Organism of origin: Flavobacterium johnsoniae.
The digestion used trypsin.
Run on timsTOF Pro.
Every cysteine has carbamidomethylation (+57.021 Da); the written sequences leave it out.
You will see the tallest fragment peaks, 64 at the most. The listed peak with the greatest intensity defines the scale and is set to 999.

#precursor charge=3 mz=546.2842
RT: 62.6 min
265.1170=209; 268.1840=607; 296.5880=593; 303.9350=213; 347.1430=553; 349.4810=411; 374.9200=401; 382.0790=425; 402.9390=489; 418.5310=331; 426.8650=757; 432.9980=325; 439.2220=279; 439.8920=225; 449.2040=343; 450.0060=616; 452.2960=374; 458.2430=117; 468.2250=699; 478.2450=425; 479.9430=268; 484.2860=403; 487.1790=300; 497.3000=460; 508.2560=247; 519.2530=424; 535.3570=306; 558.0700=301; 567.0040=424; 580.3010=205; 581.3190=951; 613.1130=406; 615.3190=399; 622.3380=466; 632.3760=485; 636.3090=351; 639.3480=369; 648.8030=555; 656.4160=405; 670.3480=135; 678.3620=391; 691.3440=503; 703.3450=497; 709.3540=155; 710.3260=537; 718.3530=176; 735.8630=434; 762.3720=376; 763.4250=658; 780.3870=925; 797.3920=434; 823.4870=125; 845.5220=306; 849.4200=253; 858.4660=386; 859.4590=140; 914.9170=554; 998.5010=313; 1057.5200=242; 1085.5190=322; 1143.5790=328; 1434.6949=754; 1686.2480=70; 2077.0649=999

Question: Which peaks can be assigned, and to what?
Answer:
580.30	y4
709.35	y5
780.39	y6
998.50	y8
1085.52	y9
762.37	y13++
439.22	b4
639.35	b6
1057.52	b10
449.20	y3-H2O
691.34	y5-H2O
703.35	y12-NH3++

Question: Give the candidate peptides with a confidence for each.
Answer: LTSHLSAFAELEYR, probability 99%

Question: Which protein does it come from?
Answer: Outer membrane protein beta-barrel domain-containing protein (Fjoh_1311, A5FKD0), residues 215 to 228.

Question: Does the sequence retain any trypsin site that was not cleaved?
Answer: No, none.

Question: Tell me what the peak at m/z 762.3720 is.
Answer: m/z 762.3720: y13++, the last 13 residues (TSHLSAFAELEYR), charge 2+.

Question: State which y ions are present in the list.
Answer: y4, y5, y6, y8, y9 and y13.